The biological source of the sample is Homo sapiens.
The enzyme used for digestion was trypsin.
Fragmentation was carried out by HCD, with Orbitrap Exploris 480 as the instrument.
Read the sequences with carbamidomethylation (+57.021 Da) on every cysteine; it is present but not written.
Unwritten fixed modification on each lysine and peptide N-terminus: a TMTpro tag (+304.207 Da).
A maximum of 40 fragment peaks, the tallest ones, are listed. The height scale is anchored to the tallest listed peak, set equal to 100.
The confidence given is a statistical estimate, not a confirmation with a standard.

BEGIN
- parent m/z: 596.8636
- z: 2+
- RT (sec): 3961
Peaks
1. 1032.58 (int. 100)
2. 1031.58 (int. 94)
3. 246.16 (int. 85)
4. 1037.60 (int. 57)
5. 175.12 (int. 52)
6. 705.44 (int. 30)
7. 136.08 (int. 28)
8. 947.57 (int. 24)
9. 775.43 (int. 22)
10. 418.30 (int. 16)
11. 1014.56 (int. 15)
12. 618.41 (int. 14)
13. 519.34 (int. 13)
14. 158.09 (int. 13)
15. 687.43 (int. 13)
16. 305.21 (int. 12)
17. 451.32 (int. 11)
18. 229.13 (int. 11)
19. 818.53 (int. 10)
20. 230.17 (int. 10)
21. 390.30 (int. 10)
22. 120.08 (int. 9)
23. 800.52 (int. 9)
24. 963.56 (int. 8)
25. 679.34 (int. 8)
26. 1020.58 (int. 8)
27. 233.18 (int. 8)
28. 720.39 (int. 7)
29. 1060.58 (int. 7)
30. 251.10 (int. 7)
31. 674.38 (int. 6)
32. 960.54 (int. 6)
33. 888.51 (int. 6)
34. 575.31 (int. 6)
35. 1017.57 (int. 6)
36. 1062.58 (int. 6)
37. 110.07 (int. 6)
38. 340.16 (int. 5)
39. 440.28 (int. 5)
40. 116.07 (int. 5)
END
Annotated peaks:
175.12  y1
246.16  y2
575.31  y5
674.38  y6
775.43  y7
418.30  b1
519.34  b2
618.41  b3
705.44  b4
818.53  b5
947.57  b6
158.09  y1-NH3
229.13  y2-NH3
687.43  b4-H2O
800.52  b5-H2O
390.30  a1
305.21  cleaved tag
Rank 1: LTVSIEAR
Match confidence: 99%
Modified residues: only the fixed ones
Monoisotopic mass: 1191.7148 Da
Mass error: -1.8 ppm
Intensity explained: 45%
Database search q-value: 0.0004
From protein: Carboxypeptidase N subunit 2 (CPN2, P22792)
Precursor neutral mass: 1191.713 Da
Residues the ladder does not order: none